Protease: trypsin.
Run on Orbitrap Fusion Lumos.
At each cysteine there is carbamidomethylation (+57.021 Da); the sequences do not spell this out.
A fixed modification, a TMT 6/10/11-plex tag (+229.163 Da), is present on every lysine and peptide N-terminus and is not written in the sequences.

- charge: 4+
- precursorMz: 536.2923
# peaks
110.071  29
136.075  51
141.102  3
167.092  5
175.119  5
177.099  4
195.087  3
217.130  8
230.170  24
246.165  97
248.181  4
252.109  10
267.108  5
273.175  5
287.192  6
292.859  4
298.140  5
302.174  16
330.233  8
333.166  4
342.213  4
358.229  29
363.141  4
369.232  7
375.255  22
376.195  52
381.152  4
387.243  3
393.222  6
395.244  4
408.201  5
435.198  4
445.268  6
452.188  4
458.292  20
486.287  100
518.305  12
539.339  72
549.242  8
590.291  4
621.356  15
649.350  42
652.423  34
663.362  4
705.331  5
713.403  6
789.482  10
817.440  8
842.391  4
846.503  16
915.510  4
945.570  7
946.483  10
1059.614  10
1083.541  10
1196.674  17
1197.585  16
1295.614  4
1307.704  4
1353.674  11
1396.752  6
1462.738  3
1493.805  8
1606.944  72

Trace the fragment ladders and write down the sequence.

Precursor m/z 536.2923, charge 4+, neutral mass 2141.140 Da.

y ions, from the C-terminus, starting at water plus a proton (19.018):
y2 539.339: +520.321 = a gap (could be K(+229.16) + Y, in either order)
y3 652.423: +113.084 = L/I
y4 789.482: +137.059 = H
y5 846.503: +57.021 = G
y6 945.570: +99.067 = V
y7 1059.614: +114.044 = N
y8 1196.674: +137.060 = H
y10 1396.752: +200.078 = a gap (could be A + E, in either order)
y11 1493.805: +97.053 = P
Between the last y ion and the whole peptide (MH+): 648.34 = an open gap

b-ion series, N-terminus onward, starting at 1.007 (a proton):
b1 287.192: +286.185 = G with the terminal +229.16
b2 358.229: +71.037 = A
b3 486.287: +128.058 = Q
b4 649.350: +163.063 = Y
b6 817.440: +168.090 = a gap (could be A + P, in either order)
b7 946.483: +129.043 = E
b8 1083.541: +137.058 = H
b9 1197.585: +114.044 = N
b ion 1353.674: +156.089 = a gap (could be R, or G + V, in either order)

Joining the ladders at b 817.440 and y 1396.752: 71.04 = A

Combined: GAQYPAEHNVGHL[gap 520.321]. These steps give only the mass of each gap. L = Leu or Ile.

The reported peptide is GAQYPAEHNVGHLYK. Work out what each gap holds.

520.321 = YK(+229.16) (calculated 520.321)
Whole peptide: calculated 2141.142 Da, measured 2141.140.

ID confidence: very strong, 99%
Labelled peaks:
- 110.071: H immonium
- 136.075: Y immonium
- 167.092: int GH-CO
- 195.087: int GH
- 230.170: whole tag
- 252.109: int HN
- 267.108: int EH
- 287.192: b1
- 298.140: int PAE
- 330.233: a2
- 358.229: b2
- 363.141: int EHN-H2O
- 381.152: int EHN
- 395.244: y4++
- 408.201: int HNVG
- 435.198: int PAEH
- 452.188: int AEHN
- 458.292: a3
- 486.287: b3
- 539.339: y2
- 549.242: int PAEHN
- 590.291: b9-H2O++
- 621.356: a4
- 649.350: b4
- 652.423: y3
- 663.362: y9++
- 789.482: y4
- 817.440: b6
- 846.503: y5
- 945.570: y6
- 946.483: b7
- 1059.614: y7
- 1083.541: b8
- 1196.674: y8
- 1197.585: b9
- 1307.704: y9-H2O
- 1353.674: b11
- 1396.752: y10
- 1493.805: y11